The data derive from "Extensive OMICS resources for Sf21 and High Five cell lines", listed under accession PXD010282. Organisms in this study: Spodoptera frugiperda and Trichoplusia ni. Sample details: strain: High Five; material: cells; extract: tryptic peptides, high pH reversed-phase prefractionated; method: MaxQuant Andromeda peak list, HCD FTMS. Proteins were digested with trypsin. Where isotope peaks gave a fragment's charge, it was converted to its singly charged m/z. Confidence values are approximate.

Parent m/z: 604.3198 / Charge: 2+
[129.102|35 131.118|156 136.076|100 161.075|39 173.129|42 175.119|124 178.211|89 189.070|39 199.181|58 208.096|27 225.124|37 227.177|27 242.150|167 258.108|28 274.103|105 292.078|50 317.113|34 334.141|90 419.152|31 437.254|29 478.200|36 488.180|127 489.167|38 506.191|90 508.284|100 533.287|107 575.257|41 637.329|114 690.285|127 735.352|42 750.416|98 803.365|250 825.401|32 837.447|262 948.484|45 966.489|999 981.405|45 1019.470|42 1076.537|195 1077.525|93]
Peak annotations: y8+ 966.49, y7+ 837.45, y9-H2O+ 1076.54, b2+ 242.15, y1+ 175.12, y5+ 637.33, immonium Y 136.08, y4+ 508.28, y6+ 750.42, y9-NH3+ 1077.53, y8-H2O+ 948.48, b2-NH3+ 225.12, y3+ 437.25, int QE 258.11
Leading candidate: LQESLEAYVR
Probability: 99%
Calculated mass: 1206.6245 Da
Precursor mass error: +0.5 ppm
Share of listed intensity explained: 57%
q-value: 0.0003